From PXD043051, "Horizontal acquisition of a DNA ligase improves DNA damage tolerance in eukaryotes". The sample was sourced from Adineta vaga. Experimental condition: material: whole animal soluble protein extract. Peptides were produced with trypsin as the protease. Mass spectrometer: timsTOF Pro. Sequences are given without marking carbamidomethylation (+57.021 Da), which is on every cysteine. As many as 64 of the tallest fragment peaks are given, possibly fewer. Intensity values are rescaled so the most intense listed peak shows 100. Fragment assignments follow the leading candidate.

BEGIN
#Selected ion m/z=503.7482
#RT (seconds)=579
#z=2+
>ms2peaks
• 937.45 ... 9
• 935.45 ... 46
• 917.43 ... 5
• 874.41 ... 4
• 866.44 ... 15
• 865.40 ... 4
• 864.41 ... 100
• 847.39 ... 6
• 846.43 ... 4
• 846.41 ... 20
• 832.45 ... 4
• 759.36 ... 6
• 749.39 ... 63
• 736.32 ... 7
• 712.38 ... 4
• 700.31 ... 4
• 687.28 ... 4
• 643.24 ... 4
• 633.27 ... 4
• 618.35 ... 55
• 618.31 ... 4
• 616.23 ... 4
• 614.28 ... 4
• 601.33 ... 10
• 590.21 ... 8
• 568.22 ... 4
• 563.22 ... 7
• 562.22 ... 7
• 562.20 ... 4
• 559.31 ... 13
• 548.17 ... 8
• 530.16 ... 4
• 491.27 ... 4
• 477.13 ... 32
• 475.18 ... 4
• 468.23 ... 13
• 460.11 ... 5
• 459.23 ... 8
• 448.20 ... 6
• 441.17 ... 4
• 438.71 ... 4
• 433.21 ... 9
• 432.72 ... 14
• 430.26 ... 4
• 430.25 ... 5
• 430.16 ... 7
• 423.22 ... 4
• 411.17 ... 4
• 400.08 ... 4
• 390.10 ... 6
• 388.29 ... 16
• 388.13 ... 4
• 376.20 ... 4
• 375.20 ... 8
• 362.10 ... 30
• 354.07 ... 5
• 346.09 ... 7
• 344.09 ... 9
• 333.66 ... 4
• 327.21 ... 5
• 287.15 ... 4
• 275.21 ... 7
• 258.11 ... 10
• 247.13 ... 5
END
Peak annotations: b3 258.11 | y2 275.21 | int(DMD) 362.10 | y6^2 375.20 | y3 388.29 | y8-H2O^2 459.23 | y8^2 468.23 | int(DMDD) 477.13 | y5-NH3 601.33 | y5 618.35 | y6 749.39 | y7-H2O 846.41 | y7-NH3 847.39 | y7 864.41 | y8-H2O 917.43 | y8 935.45
ID: AADMDDLKK
Conf.: secure
Lower-ranked matches: none in contention
Mods: none | Elemental formula: C41H71N11O16S | Precursor mass error: +1.7 ppm | Cleavages seen: 6 of 8 | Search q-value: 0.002 | Precursor neutral mass: 1005.482 Da | Residues the ladder does not order: none